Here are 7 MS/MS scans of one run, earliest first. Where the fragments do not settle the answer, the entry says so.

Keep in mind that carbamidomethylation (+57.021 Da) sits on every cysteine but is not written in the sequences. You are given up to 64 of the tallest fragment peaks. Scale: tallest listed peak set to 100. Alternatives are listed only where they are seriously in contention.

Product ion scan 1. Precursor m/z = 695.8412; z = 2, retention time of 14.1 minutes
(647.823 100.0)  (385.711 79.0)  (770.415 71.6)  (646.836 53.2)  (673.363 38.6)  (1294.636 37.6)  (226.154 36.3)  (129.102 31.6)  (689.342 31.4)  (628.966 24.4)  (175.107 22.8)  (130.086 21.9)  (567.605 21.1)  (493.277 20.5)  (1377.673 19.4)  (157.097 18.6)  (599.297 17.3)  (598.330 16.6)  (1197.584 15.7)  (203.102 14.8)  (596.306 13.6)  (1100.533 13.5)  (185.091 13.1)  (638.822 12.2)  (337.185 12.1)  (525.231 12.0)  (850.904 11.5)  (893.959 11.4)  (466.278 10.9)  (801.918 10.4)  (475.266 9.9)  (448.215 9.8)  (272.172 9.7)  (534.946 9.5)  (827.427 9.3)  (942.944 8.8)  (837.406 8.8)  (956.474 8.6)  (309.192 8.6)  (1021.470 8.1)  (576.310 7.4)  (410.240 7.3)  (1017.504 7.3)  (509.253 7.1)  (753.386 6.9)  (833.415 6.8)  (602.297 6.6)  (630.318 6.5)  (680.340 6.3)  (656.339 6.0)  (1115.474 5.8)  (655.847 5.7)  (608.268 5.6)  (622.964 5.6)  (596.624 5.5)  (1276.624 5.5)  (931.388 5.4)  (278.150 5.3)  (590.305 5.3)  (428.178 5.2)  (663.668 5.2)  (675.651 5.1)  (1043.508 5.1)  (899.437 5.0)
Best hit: unassigned
Observed mass: 1389.668 Da

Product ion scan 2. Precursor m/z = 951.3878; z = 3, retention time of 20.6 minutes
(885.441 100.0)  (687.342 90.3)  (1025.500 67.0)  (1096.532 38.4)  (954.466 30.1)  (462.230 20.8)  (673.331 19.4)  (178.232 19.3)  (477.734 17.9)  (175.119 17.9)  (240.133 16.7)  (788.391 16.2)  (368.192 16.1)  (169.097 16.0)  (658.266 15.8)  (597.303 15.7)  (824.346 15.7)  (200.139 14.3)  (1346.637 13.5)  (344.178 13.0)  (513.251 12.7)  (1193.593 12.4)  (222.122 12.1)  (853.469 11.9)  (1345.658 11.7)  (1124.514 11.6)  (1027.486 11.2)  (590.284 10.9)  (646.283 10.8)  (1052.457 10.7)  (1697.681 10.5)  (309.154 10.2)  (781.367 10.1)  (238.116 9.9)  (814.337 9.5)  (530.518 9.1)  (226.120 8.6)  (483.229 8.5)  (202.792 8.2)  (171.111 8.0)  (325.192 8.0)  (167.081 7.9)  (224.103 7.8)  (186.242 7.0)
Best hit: not identified
Observed mass: 2851.142 Da

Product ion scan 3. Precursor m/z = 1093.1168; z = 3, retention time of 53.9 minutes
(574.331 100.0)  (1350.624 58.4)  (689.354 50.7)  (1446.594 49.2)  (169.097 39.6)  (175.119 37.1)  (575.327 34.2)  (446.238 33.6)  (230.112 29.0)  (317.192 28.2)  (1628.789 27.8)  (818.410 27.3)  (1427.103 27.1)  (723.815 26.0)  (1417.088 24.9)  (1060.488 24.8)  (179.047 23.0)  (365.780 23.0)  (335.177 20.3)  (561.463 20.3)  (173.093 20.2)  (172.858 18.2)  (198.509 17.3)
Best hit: unassigned
Observed mass: 3276.329 Da

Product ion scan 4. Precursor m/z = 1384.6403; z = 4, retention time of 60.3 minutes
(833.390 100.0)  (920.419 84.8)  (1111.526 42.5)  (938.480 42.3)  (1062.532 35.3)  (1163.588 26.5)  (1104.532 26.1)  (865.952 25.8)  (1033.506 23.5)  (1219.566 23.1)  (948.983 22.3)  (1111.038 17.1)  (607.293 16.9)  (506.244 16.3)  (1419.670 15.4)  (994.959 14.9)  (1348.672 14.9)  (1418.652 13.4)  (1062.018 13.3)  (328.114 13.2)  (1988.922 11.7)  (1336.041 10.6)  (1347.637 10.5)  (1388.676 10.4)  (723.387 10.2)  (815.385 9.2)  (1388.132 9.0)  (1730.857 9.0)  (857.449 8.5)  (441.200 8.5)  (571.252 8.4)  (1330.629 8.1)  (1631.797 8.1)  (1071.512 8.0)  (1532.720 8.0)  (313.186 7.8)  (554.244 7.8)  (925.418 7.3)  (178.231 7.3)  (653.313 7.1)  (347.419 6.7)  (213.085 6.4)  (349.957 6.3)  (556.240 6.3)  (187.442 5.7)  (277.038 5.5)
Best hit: no reliable match
Observed mass: 5534.532 Da

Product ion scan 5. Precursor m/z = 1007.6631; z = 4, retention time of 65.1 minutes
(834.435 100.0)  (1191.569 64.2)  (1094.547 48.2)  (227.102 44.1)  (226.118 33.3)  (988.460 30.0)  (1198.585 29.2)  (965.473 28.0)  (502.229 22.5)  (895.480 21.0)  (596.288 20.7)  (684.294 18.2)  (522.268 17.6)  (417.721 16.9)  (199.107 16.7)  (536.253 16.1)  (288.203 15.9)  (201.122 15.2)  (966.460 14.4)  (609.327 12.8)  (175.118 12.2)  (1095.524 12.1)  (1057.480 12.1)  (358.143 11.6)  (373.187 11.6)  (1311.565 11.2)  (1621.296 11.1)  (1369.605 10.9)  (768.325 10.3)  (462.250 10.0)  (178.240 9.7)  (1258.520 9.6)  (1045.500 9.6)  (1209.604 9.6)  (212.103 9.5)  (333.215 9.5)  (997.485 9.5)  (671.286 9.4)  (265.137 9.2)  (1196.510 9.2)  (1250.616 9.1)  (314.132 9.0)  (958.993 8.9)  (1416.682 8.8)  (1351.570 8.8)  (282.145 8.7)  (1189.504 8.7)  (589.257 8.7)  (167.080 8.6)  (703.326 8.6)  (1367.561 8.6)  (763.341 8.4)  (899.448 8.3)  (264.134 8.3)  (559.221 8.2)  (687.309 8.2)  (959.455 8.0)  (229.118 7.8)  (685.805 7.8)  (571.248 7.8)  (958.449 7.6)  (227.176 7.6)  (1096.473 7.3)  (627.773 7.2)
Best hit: not identified
Observed mass: 4026.623 Da

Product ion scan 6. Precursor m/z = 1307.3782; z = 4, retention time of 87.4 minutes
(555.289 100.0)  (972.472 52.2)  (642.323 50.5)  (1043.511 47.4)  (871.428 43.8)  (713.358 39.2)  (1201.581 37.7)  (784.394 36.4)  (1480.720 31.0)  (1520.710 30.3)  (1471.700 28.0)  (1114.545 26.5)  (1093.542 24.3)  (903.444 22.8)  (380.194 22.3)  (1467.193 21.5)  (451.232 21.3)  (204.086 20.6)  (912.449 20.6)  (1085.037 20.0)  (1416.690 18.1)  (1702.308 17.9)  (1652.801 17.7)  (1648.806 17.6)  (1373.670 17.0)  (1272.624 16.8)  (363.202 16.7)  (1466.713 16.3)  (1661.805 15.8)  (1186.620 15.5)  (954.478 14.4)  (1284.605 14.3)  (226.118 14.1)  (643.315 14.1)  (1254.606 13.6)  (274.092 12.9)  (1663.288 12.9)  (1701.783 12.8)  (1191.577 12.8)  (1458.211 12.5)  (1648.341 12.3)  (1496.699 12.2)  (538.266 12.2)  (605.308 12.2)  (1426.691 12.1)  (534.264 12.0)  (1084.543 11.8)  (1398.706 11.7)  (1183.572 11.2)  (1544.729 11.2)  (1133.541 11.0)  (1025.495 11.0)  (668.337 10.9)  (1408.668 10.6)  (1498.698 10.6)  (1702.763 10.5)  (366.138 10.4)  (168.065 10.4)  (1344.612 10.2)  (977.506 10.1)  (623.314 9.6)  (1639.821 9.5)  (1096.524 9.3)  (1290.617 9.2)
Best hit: not identified
Observed mass: 5225.484 Da

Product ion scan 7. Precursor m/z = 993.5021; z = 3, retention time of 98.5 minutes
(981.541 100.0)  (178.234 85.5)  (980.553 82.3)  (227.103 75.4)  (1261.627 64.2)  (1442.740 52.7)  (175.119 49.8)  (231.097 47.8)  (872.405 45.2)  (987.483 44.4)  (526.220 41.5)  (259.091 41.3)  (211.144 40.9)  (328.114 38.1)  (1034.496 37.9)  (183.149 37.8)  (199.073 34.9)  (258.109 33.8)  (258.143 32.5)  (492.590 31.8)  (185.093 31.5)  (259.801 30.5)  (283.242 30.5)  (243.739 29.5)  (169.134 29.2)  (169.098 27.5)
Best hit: unassigned
Observed mass: 2977.484 Da

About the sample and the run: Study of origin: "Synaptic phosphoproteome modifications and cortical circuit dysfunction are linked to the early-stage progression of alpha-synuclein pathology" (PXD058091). The origin of the sample is Mus musculus. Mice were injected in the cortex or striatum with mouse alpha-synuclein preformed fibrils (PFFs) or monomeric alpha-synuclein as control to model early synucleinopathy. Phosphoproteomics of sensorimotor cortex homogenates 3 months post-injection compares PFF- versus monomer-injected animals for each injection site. Experimental condition: strain: C57; material: sensorimotor cortex homogenate; treatment: alpha-synuclein preformed fibrils; time: 3 months post-injection; extract: phosphopeptide enrichment (PolyMAC). Proteolytic enzyme: trypsin. Recorded with HCD fragmentation (instrument: Orbitrap Fusion Lumos).